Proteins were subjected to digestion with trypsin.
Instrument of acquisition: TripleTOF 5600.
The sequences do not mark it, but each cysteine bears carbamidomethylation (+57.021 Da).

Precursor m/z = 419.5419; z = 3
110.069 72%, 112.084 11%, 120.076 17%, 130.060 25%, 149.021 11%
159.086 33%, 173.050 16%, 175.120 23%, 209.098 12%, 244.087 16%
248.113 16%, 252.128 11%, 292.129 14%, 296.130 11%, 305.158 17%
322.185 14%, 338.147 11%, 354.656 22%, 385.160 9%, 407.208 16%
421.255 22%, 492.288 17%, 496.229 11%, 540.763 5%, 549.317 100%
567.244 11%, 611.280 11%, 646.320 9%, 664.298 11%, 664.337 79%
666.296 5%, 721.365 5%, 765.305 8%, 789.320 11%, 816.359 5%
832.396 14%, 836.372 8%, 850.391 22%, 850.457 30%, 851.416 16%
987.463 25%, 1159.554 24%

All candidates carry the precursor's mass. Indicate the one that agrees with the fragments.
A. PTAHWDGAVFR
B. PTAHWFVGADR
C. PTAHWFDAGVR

Candidate A.

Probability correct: 0.99
Fragment matches: {"110.069": "imm. H", "175.120": "y1", "252.128": "b3-18", "305.158": "y2-17", "322.185": "y2", "354.656": "b6(2+)", "407.208": "b4", "421.255": "y3", "492.288": "y4", "496.229": "internal TAHW", "549.317": "y5", "646.320": "y6-18", "664.337": "y6", "832.396": "y7-18", "836.372": "b8", "987.463": "y8", "1159.554": "y10"}